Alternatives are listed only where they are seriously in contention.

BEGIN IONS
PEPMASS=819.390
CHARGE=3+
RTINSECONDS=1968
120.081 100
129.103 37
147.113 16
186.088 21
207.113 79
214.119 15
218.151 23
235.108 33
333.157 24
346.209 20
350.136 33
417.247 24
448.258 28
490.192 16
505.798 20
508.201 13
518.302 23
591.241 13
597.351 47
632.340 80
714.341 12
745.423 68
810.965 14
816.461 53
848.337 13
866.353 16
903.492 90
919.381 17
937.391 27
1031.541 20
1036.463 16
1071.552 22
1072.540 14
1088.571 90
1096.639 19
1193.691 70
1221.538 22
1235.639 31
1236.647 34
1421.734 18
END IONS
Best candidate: SFDSATGEAAVNAFGQSAINTAQAK
Conf.: 90%
Modifications: none
Calculated monoisotopic mass: 2455.1615 Da
Backbone bonds with an ion: 17 of 24
Protein's organism: Methanococcus maripaludis
Order not fixed by the main ion series: S1-F2, S4-A5, T6-A9, N12-A13, N20-T21
Fragment ions: y1+ = 147.11, y2+ = 218.15, y3+ = 346.21, y4+ = 417.25, y6+ = 632.34, y7+ = 745.42, y8+ = 816.46, y9+ = 903.49, y10+ = 1031.54, y11+ = 1088.57, y12+ = 1235.64, b2+ = 235.11, b3+ = 350.14, b5+ = 508.20, b9+ = 866.35, b10+ = 937.39, b11+ = 1036.46, b13+ = 1221.54, y1-H2O+ = 129.10, y11-NH3+ = 1071.55, b5-H2O+ = 490.19, b6-H2O+ = 591.24, b9-H2O+ = 848.34, b10-H2O+ = 919.38, a2+ = 207.11, NA internal = 186.09, VN internal = 214.12, NAF internal = 333.16, imm F = 120.08, y12+ iso1 = 1236.65

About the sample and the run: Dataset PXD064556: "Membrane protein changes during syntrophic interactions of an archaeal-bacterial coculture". The study's record names Nitratidesulfovibrio vulgaris str. Hildenborough and Methanococcus maripaludis S2. Sample details: treatment: monoculture; material: whole cells; medium: CCMA medium, anaerobic, 37 °C; time: stationary phase. The sample was digested using trypsin. The peptide ions were fragmented by HCD; the mass spectrometer was Orbitrap Exploris 480.